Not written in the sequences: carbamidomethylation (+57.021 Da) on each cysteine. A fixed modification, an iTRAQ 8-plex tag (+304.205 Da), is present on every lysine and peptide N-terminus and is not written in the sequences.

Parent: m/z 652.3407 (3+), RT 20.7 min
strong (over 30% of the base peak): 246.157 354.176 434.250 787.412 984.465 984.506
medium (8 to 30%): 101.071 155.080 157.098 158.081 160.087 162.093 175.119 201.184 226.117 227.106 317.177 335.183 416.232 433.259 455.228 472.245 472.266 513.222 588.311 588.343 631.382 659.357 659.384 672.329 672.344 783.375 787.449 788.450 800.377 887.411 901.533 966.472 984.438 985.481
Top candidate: EPGAQLAPSQAEPEAR
Confidence: secure
Modifications: only the fixed ones
Molecular formula: C76[13C]7H135N24[15N]O29
Calculated monoisotopic mass: 1954.0063 Da
Precursor error: -3.1 ppm
Matched intensity: 55%
Bond coverage: 11 of 15
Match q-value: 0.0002
From protein: FYVE and coiled-coil domain containing 1 (FYCO1, A0ABI7Z9W9)
Measured neutral mass: 1954.000 Da
Residues whose order the peaks leave open: P2-G3, L6-A7, A11-E12, P13-E14
Peaks accounted for: 101.071: imm(Q) | 155.080: internal PG | 175.119: y1 | 226.117: internal PGA | 246.157: y2 | 434.250: b1 | 455.228: y4-17 | 472.245: y4 | 513.222: internal PSQAE | 588.311: b3 | 659.357: b4 | 672.329: y6 | 787.412: b5 | 800.377: y7 | 887.411: y8 | 966.472: y9-18 | 984.465: y9

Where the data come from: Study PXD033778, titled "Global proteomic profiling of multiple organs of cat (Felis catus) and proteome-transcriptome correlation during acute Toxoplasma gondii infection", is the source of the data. Material from Felis catus was analysed. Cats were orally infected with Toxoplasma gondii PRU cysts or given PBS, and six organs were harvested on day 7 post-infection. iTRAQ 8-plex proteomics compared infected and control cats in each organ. Recorded for this sample: time: 7 days post-infection. Peptides were produced with trypsin as the protease. These spectra were measured on TripleTOF 5600.